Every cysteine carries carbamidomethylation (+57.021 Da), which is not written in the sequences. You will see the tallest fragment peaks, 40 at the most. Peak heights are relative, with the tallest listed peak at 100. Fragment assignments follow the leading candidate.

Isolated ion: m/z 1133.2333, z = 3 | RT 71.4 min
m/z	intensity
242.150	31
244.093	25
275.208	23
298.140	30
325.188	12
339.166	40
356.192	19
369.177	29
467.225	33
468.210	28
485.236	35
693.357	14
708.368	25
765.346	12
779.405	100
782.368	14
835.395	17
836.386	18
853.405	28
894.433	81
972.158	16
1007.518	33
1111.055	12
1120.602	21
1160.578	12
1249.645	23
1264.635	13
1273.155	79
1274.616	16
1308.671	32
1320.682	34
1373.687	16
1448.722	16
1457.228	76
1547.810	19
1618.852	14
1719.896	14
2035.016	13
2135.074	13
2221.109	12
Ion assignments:
mz,ion
275.208,y2 +KK
708.368,y7
779.405,y8 +A
894.433,y9 +N[Deamidated]
1007.518,y10 +L
1120.602,y11 +L
1249.645,y12 +E
1320.682,y13 +A
1547.810,y15 +NL
1618.852,y16 +A
1719.896,y17 +T
2035.016,y20 +DEA
2221.109,y22 +SV
1111.055,y22(2+)
1160.578,y23(2+) +V
1273.155,y25(2+) +PQ
1308.671,y26(2+) +A
1457.228,y29(2+) +PAE
242.150,b2 +QL
356.192,b3 +N
485.236,b4 +E
782.368,b7 +PAE
853.405,b8 +A
1448.722,y29-17(2+)
339.166,b3-17
467.225,b4-18
468.210,b4-17
765.346,b7-17
835.395,b8-18
836.386,b8-17
244.093,internal-NE
298.140,internal-EPA
325.188,internal-PQV
369.177,internal-PAEA
Proposed sequence: QLNEPAEAPQVSVDEATANLAELLN[Deamidated]AGFGGDKK (99%)
Modifications: deamidation on N25; Molecular formula: C146H233N39O54; Theoretical neutral mass: 3396.6685 Da; Share of listed intensity explained: 92%; Bond coverage: 19 of 32

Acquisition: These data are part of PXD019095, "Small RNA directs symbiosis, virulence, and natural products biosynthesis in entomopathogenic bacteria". Origin (species): Photorhabdus laumondii. Cell pellets lysed in deoxycholate buffer, reduced with TCEP, alkylated with chloroacetamide, trypsin digested, desalted on C18 spin columns; nanoLC C18 30 min gradient on Q Exactive Plus, label-free quantification. Protease for the digest: trypsin.